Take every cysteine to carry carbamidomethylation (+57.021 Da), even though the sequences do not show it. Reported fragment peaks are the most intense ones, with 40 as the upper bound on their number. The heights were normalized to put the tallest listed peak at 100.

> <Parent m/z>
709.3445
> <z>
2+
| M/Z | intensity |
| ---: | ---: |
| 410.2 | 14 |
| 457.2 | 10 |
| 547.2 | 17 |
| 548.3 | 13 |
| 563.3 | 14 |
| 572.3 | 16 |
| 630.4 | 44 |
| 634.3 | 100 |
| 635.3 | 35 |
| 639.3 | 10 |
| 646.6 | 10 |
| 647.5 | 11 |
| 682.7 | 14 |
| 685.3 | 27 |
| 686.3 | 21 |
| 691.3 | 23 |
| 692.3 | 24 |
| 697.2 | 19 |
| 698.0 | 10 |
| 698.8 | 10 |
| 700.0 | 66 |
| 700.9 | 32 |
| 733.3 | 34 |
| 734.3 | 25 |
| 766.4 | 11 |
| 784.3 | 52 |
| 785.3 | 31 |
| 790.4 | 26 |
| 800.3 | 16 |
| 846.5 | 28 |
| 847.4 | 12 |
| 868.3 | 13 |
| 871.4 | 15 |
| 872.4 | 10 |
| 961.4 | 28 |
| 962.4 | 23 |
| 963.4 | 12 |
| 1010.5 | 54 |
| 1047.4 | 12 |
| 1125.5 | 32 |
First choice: DDLLDLVSDQER, fairly high
Error: +0.8 ppm
Matched intensity: 50%
Protein match: Plastid lipid-associated protein/fibrillin conserved domain-containing protein (KP509_15G064500, A0A8T2T479)
Protein positions: 59-70
Organism: Ceratopteris richardii
Precursor neutral mass: 1416.674 Da
Order taken from the database: D1-L4, D9-R12
Fragment assignments:
457.2	b4
547.2	y4
572.3	b5
634.3	y5
635.3	y5 isotope
685.3	b6
700.0	precursor-H2O++
733.3	y6
766.4	b7-H2O
784.3	b7
785.3	b7 isotope
846.5	y7
847.4	y7 isotope
871.4	b8
872.4	b8 isotope
961.4	y8

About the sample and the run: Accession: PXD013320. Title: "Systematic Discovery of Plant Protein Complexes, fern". Sample species: Ceratopteris richardii. The peptides come from proteins digested with trypsin. MS/MS acquired on Orbitrap Fusion. Low-resolution MS/MS; allow 0.5 m/z on fragment masses.